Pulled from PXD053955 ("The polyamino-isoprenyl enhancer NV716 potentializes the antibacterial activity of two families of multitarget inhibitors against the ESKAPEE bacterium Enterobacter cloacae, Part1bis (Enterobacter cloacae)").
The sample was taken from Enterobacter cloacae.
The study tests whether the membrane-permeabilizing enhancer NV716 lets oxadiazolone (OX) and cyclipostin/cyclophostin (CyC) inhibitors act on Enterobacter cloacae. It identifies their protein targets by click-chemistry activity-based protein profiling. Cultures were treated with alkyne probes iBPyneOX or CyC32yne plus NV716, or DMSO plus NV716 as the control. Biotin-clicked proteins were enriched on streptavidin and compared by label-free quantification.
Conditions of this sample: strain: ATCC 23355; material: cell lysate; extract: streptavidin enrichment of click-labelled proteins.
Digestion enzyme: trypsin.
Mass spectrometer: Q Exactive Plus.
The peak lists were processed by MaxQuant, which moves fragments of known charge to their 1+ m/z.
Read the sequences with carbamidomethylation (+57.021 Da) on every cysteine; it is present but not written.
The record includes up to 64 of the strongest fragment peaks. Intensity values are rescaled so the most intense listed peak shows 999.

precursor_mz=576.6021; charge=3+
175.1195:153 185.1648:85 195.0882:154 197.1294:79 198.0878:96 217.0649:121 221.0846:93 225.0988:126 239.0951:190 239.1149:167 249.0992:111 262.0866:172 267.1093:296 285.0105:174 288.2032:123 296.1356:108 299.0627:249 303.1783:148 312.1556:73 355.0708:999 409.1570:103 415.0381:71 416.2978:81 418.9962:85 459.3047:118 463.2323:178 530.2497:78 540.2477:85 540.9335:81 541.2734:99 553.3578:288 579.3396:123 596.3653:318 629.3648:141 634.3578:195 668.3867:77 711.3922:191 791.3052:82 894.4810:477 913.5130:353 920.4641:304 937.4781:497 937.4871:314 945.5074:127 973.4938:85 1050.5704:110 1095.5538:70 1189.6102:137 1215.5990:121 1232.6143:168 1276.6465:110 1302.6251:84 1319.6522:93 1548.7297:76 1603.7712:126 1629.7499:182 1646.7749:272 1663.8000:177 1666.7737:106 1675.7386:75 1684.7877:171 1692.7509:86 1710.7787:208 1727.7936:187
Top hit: M[Oxidation]NFSHGTPEDHK[Carbamyl]LR, probability 0.85
Chemical formula: C72H110N24O24S
Precursor error: -0.0 ppm
Measured neutral mass: 1726.784 Da
Order not fixed by the main ion series: M1-N2, G6-T7, P8-E9
Ion assignments: 596.37 -> y4, 937.49 -> y7, 920.46 -> y7-NH3, 711.39 -> y5, 1727.79 -> precursor, 262.09 -> b2, 1232.61 -> y10, 175.12 -> y1, 579.34 -> y4-NH3, 288.20 -> y2, 1215.60 -> y10-NH3, 459.30 -> y3, 296.14 -> int(HGT), 409.16 -> b3, 198.09 -> b2-CH4SO, 1319.65 -> y11, 1302.63 -> y11-NH3, 1095.55 -> y9